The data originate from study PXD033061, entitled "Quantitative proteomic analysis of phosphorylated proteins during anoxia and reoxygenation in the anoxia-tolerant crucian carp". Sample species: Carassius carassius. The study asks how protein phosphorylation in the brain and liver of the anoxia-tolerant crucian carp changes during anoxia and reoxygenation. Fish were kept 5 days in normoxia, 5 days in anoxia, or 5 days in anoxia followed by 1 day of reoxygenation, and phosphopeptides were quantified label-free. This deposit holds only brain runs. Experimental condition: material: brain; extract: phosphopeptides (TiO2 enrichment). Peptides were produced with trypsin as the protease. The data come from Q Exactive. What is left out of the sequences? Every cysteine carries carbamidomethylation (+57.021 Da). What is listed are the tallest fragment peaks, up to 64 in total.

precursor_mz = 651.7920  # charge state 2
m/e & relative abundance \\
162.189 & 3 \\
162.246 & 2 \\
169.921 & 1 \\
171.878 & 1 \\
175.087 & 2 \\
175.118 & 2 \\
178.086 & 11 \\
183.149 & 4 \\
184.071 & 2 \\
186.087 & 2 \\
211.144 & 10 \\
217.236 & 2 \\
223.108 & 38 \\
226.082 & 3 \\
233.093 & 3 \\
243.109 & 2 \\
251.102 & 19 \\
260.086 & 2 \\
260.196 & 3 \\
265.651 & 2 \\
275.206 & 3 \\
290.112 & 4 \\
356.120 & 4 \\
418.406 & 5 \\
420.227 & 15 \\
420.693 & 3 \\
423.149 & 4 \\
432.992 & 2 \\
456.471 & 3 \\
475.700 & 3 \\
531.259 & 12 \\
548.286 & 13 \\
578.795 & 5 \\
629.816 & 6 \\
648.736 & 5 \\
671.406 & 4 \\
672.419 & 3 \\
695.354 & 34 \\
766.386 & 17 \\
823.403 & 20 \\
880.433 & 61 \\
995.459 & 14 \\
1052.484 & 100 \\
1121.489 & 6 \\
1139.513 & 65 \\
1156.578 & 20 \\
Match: YSGDGGAFQCLK
Confidence: confident, 99%
Mods: only the fixed ones | Formula: C56H83N15O19S | Precursor mass error: -1.2 ppm | Bonds covered: 10 of 11 | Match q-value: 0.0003 | Neutral mass: 1301.569 Da | Stretches of unproven order: L11-K12
Annotated peaks:
m/z 260.196: y2
m/z 420.227: y3
m/z 548.286: y4
m/z 695.354: y5
m/z 766.386: y6
m/z 823.403: y7
m/z 880.433: y8
m/z 995.459: y9
m/z 1052.484: y10
m/z 1139.513: y11
m/z 251.102: b2
m/z 423.149: b4
m/z 531.259: y4-NH3
m/z 1121.489: y11-H2O
m/z 233.093: b2-H2O
m/z 290.112: b3-H2O
m/z 223.108: a2
m/z 186.087: internal-GGA
m/z 260.086: internal-SGD